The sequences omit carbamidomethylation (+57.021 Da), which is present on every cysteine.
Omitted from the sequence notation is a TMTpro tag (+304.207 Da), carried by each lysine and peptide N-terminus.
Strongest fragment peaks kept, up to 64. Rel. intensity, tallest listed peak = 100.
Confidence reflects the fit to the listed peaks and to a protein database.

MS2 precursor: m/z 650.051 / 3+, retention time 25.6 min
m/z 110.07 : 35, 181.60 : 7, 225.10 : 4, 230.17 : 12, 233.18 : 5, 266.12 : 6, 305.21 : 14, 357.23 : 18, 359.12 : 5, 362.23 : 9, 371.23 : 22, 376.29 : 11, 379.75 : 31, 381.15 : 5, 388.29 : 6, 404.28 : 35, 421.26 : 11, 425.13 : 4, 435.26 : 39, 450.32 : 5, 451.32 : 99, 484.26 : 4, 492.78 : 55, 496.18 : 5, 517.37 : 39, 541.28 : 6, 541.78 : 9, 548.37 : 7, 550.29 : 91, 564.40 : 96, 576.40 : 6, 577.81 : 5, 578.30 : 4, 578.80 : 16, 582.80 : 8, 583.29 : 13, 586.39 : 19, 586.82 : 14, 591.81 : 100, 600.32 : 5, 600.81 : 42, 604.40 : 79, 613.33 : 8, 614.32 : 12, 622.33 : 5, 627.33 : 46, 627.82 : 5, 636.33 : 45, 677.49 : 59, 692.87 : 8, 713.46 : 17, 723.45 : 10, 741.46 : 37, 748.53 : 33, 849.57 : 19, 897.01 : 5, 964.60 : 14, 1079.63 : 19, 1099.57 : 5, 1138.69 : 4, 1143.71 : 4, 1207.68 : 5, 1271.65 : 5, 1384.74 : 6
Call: VLSHQDDTALLK
Reliability: 99%
Close rivals: none in contention
Calculated monoisotopic mass: 1947.1286 Da
Share of listed intensity explained: 85%
Bond coverage: 11 of 11
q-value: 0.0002
Protein: Cullin-5 (Cul5, Q9D5V5)
Protein's organism: Mus musculus
Measured neutral mass: 1947.131 Da
Residues whose order the peaks leave open: none
Peak annotations: y1 451.32; y2 564.40; y3 677.49; y4 748.53; y5 849.57; y6 964.60; y7 1079.63; y8 1207.68; b1 404.28; b2 517.37; b3 604.40; b4 741.46; b4^2 371.23; b5^2 435.26; b6^2 492.78; b7 1099.57; b7^2 550.29; b8^2 600.81; b9 1271.65; b9^2 636.33; b10 1384.74; b10^2 692.87; b3-H2O 586.39; b4-H2O 723.45; b4-H2O^2 362.23; b6-NH3^2 484.26; b7-H2O^2 541.28; b7-NH3^2 541.78; b8-H2O^2 591.81; b9-H2O^2 627.33; b9-NH3^2 627.82; a1 376.29; a3 576.40; a4 713.46; internal-SH 225.10; internal-HQ 266.12; internal-QDD 359.12; internal-HQD 381.15; internal-HQDD 496.18; H immonium 110.07; tag ion 305.21

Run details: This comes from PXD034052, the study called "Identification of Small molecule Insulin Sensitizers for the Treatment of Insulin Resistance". The material is from Mus musculus. The sample: multiplex: pooled TMTpro-16plex channels of mixed experimental conditions. Cleaved with trypsin. Spectra were recorded on Orbitrap Eclipse using HCD fragmentation.